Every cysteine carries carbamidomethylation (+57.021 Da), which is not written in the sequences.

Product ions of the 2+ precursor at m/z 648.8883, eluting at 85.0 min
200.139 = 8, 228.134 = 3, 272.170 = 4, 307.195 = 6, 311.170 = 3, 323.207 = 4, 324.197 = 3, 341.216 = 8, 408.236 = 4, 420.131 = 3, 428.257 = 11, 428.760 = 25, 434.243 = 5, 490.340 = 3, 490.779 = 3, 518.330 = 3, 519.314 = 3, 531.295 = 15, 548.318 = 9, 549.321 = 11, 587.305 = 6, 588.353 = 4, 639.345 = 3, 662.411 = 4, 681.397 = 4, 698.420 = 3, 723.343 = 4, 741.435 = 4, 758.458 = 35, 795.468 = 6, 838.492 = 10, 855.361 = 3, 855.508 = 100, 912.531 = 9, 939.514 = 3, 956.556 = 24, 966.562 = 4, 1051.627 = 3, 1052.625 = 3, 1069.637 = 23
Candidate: NILTPPLPLYR
Est. probability: 99%
Other candidates: none found
Mods: none
Molecular formula: C62H101N15O15
Calculated monoisotopic mass: 1295.7602 Da
Intensity explained: 67%
Cleavages seen: 5 of 10
Source protein: Succinate dehydrogenase assembly factor 3, mitochondrial (SPBP23A10.03c, Q9P7Y2)
Organism: Schizosaccharomyces pombe
Order not shown by the fragments: N1-I2, P6-L7, P8-R11
Fragment annotation:
200.139 → a2
228.134 → b2
323.207 → b3-H2O
341.216 → b3
428.257 → y7++
434.243 → y3-NH3
518.330 → internal-PPLPL
531.295 → y4-NH3
548.318 → y4
681.397 → internal-PPLPLY
758.458 → y6
855.508 → y7
956.556 → y8
1051.627 → y9-H2O
1052.625 → y9-H2O iso1
1069.637 → y9

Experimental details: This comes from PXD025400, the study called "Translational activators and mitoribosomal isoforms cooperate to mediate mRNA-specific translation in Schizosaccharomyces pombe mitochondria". Organism of origin: Schizosaccharomyces pombe 927. Sample details: material: mitochondria; extract: anti-cMyc immunoprecipitate. The proteins underwent trypsin digestion. Spectra from timsTOF Pro.